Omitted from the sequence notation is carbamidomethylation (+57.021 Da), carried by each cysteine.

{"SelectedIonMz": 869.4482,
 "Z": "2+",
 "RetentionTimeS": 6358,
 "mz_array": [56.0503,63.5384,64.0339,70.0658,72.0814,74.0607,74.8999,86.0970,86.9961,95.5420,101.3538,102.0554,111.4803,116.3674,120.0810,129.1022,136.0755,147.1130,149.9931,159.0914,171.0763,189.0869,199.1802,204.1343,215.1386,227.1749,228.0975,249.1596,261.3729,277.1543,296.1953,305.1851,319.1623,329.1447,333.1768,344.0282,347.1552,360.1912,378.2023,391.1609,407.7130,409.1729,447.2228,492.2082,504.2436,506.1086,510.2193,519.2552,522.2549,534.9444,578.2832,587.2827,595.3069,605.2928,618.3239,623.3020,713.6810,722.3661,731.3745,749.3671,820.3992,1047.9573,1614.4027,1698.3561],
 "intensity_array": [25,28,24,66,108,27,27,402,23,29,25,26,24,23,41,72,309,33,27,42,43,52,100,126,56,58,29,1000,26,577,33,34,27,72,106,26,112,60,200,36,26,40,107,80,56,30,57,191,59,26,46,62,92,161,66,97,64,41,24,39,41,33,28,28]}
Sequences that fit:
1. YITSGTPVVAMVWEGK (0.99)
PTMs: none; Elemental formula: C80H124N18O23S; Monoisotopic mass: 1736.8807 Da; Intensity explained: 78%; Bonds covered: 11 of 15; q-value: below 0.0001; From protein: Nucleoside diphosphate kinase (CNAG_04577, J9W0Q9); Protein's organism: Cryptococcus neoformans; Neutral mass: 1736.882 Da; Order taken from the database: Y1-I2, S4-G5, P7-V9
Peak identities: 70.0658 -> imm. P | 72.0814 -> imm. V | 74.0607 -> imm. T | 86.0970 -> imm. L/I | 102.0554 -> imm. E | 129.1022 -> y1-H2O | 136.0755 -> imm. Y | 147.1130 -> y1 | 159.0914 -> imm. W | 171.0763 -> int TS-H2O | 189.0869 -> int TS | 204.1343 -> y2 | 215.1386 -> int IT | 249.1596 -> a2 | 277.1543 -> b2 | 296.1953 -> int PVV | 333.1768 -> y3 | 347.1552 -> int TSGT | 360.1912 -> b3-H2O | 378.2023 -> b3 | 447.2228 -> b4-H2O | 504.2436 -> b5-H2O | 519.2552 -> y4 | 522.2549 -> b5 | 595.3069 -> a6 | 605.2928 -> b6-H2O | 618.3239 -> y5 | 623.3020 -> b6 | 722.3661 -> y14-H2O++ | 731.3745 -> y14++ | 749.3671 -> y6 | 820.3992 -> y7

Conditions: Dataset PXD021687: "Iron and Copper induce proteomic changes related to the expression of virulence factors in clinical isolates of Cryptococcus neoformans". The origin of the sample is Cryptococcus neoformans VNI. Experimental condition: strain: clinical isolate 2807 (VNI); material: cytoplasmic protein extract of yeast cells; medium: minimal medium. Digestion was done with trypsin. The experiment used Q Exactive HF as its mass spectrometer.